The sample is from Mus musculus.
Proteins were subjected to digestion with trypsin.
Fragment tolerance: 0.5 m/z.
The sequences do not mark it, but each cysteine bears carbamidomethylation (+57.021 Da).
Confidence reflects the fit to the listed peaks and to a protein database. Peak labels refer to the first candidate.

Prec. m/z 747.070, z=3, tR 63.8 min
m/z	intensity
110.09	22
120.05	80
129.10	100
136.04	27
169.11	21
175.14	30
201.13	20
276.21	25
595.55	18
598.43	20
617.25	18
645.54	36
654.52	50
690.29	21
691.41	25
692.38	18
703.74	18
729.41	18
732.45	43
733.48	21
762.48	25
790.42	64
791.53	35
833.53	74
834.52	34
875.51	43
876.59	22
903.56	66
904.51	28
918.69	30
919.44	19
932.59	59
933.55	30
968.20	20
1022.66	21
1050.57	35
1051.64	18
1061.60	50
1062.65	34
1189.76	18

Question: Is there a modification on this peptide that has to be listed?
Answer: No modifications to list.

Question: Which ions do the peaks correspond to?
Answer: 120.05: immonium F, 175.14: y1, 595.55: y11^2, 645.54: y6 or b11-H2O^2, 654.52: b11^2, 691.41: b6, 703.74: y19^3 or b12^2, 732.45: y7, 733.48: y7 13C, 762.48: a7, 790.42: b7, 791.53: b7 13C, 833.53: y8, 834.52: y8 13C, 903.56: b8, 904.51: b8 13C, 932.59: y9, 933.55: y9 13C, 1022.66: a9, 1050.57: b9, 1051.64: b9 13C, 1061.60: y10, 1062.65: y10 13C, 1189.76: y11

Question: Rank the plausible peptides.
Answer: MRGQAFVIFKEVTSATNALR, probability 0.99

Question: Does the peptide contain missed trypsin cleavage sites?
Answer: 2, located after R2 and K10.